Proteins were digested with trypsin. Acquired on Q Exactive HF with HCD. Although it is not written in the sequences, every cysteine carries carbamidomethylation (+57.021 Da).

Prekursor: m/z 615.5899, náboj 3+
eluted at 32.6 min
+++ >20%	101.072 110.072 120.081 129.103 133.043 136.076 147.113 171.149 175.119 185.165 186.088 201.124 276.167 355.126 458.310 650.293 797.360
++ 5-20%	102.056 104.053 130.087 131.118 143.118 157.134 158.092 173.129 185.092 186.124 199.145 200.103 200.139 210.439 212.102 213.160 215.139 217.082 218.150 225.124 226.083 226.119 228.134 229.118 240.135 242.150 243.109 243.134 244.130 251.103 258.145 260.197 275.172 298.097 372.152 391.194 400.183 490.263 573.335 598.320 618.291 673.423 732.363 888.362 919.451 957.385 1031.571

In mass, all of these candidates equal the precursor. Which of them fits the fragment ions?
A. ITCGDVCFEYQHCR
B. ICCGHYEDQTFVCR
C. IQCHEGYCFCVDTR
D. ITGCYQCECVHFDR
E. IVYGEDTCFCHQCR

C - IQCHEGYCFCVDTR.

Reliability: very strong, 99%
Labelled peaks: Q immonium 101.072, E immonium 102.056, H immonium 110.072, F immonium 120.081, C(cam) immonium 133.043, Y immonium 136.076, y1-NH3 158.092, y1 175.119, b2-NH3 225.124, b2 242.150, y2 276.167, y3 391.194, y4 490.263, y5 650.293, y6 797.360, b7 888.362, y7 957.385